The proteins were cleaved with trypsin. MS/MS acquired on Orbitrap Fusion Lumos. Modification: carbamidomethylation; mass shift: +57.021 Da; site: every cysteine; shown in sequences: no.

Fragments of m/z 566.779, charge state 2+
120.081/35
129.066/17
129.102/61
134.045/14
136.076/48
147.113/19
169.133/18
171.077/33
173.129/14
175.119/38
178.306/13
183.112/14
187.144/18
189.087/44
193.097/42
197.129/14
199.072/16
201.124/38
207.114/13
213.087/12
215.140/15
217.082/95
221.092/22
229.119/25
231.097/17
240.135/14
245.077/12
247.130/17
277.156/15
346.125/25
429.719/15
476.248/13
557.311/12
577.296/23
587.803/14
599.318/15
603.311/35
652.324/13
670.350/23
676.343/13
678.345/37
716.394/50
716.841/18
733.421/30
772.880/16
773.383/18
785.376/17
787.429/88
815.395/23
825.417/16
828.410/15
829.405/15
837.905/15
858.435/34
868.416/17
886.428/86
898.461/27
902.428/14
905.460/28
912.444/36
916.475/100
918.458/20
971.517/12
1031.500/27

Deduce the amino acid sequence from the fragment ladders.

The precursor m/z of 566.779 at charge 2+ translates to a neutral mass of 1131.543 Da.

y ions, from the C-terminus, starting at water plus a proton (19.018):
y1 134.045: +115.027 = D
y2 247.130: +113.085 = L/I
y? 603.311: +356.181 = an unresolved gap
y? 716.394: +113.083 = L/I
y? 787.429: +71.035 = A
y? 916.475: +129.046 = E
y? 1031.500: +115.025 = D
Difference between MH+ and the last y ion: 101.05 = T

The b series goes from the N-terminus, and its starting value is a proton (1.007):
b2 217.082: +216.075 = perhaps D + T, or E + S (order unknown)
b3 346.125: +129.043 = E
b? 815.395: +469.270 = an unresolved gap
b? 886.428: +71.033 = A
MH+ minus water minus the last b ion: 228.11 = perhaps D + L/I, or E + V, or M + P (order unknown)

Between the cleavages of b 815.395 and y 603.311, by the precursor mass: 285.15 = perhaps E + R, or V + W (order unknown)

Putting the steps together: TDEAL<gap 285.15>ALD. This is not a full sequence. L stands for leucine or isoleucine, which have the same mass.

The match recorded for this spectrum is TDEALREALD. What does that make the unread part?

RE weighs 285.144, for the gap of 285.15.
The whole peptide comes to 1131.541 Da, against 1131.543 measured.

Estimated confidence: 99%
Assigned peaks: y1 134.045; a2 189.087; b2-H2O 199.072; b2 217.082; y2-H2O 229.119; internal DE 245.077; y2 247.130; b3 346.125; y5 603.311; y6 716.394; y7 787.429; b7 815.395; a8 858.435; b8-H2O 868.416; b8 886.428; y8-H2O 898.461; y8 916.475; y9 1031.500